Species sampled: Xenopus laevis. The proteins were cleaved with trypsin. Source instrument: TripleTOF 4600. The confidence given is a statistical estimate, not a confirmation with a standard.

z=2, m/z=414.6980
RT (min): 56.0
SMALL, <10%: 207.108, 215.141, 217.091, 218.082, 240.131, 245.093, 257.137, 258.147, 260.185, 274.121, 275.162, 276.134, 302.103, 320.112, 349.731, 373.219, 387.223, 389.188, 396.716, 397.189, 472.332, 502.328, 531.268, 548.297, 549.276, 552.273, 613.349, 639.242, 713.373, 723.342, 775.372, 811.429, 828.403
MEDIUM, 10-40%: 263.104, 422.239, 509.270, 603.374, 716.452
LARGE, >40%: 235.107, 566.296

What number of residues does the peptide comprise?
Length: 7 residues.

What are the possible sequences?
DFGSFQK, very high

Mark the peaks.
mz,ion
235.11,a2
245.09,b2-H2O
258.15,y2-NH3
263.10,b2
276.13,internal FQ
422.24,y3
509.27,y4
549.28,y5-NH3
566.30,y5
713.37,y6

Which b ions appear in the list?
b2.

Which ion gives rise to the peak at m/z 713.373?
m/z 713.373 = y6; the last 6 residues (FGSFQK), charge 1+.

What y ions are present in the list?
y3, y4, y5 and y6.

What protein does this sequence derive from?
Superoxide dismutase (XELAEV_18028950mg, A0A974HH33), residues 128 to 134 (other genes whose proteins hold it: 1).